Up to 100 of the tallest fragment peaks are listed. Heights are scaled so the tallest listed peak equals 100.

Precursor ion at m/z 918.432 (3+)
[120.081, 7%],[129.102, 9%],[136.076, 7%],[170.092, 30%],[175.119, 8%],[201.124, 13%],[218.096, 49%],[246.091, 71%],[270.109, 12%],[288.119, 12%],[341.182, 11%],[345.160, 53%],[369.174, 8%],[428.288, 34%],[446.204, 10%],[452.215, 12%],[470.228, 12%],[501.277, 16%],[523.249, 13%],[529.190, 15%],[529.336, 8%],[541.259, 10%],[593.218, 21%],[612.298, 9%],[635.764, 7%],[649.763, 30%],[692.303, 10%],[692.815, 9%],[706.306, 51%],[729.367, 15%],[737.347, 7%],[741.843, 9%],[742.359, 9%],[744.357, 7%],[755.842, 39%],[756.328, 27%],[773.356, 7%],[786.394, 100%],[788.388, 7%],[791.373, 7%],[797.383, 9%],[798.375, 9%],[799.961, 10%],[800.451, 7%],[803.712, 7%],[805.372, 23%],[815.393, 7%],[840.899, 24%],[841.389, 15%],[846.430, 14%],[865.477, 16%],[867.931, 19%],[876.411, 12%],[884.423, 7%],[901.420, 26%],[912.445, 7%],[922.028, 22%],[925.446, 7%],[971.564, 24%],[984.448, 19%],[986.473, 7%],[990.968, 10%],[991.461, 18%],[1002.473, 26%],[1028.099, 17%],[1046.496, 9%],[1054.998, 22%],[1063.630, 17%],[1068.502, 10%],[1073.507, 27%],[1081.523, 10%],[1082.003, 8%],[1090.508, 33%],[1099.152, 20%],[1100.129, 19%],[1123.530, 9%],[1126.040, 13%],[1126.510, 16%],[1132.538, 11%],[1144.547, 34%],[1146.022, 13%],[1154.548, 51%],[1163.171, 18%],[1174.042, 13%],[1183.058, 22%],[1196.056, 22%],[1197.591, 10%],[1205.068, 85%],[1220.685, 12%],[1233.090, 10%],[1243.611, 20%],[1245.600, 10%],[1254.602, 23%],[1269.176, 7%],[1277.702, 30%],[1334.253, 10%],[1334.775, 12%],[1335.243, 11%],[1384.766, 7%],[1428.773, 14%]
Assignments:
175.119 y(1)
201.124 int(VT)
218.096 a(2)
246.091 b(2)
270.109 int(DGP)
288.119 int(ATD)
345.160 b(3)
446.204 b(4)
501.277 y(4)
729.367 y(6)
756.328 b(8)-NH3
773.356 b(8)
786.394 y(7)
803.712 y(24)(3+)
901.420 y(8)
925.446 y(18)(2+)
984.448 y(9)-H2O
990.968 y(19)(2+)
991.461 y(19)(2+)+i
1002.473 y(9)
1046.496 y(20)-NH3(2+)
1054.998 y(20)(2+)
1073.507 y(10)
1081.523 y(21)-H2O(2+)
1082.003 y(21)-NH3(2+)
1090.508 y(21)(2+)
1126.040 y(22)(2+)
1144.547 y(11)
1146.022 y(23)-NH3(2+)
1154.548 y(23)(2+)
1196.056 y(24)-H2O(2+)
1205.068 y(24)(2+)
1243.611 y(12)
1245.600 y(25)-H2O(2+)
1254.602 y(25)(2+)
Likeliest peptide: NMVTGAAQMDGAILVVAATDGPMPQTR plus a calcium ion in place of two protons (+37.947 Da), site not determined (very likely, 90%)
From protein: Elongation factor Tu (tuf, F0RA37); Position in protein: 91-117

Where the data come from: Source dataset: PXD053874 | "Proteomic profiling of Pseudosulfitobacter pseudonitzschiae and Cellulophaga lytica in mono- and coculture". Species in the dataset: Cellulophaga lytica and Pseudosulfitobacter pseudonitzschiae. Sample details: material: cells from agar colonies; medium: RMAR agar (1.2% agar). Digestion protease: trypsin. Instrument used: Orbitrap Exploris 480. Fragmentation used: HCD.